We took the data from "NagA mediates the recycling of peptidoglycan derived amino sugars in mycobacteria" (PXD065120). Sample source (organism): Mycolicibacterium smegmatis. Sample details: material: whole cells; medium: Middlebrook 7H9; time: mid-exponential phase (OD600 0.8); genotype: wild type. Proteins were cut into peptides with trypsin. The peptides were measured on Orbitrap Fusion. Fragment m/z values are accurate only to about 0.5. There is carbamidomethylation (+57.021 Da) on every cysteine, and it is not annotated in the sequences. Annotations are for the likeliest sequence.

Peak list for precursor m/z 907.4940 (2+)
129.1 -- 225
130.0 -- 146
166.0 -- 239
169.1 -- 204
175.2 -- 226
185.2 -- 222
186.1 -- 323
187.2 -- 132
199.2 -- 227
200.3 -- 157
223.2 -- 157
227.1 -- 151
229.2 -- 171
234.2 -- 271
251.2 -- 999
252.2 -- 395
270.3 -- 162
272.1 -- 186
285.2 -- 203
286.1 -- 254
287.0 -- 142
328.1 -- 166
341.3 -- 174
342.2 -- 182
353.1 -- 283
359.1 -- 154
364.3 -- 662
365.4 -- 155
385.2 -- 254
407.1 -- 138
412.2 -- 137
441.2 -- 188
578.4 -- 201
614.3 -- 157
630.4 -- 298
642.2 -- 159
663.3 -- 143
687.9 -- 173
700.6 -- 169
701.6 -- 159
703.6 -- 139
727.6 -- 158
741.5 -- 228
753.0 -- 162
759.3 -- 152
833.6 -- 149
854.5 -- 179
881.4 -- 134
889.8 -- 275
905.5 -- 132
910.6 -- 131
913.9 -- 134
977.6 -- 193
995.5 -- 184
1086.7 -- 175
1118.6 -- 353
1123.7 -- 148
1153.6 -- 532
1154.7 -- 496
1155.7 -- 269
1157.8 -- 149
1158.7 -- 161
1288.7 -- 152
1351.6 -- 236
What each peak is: 251.2 -> b_2 | 364.3 -> b_3 | 630.4 -> y_5 | 1351.6 -> y_11 | 129.1 -> y_1-H2O | 578.4 -> b_5 | 995.5 -> y_8 | 223.2 -> a_2 | 365.4 -> b_3 isotope | 1123.7 -> y_9
Assignment: LHLVDLQYSDVRLDK
Assignment confidence: 0.99
Calculated mass: 1812.9734 Da
Bonds covered: 7 of 14
Source protein: Pup deamidase/depupylase (dop, A0QZ49)
Protein positions: 384-398
Observed mass: 1812.973 Da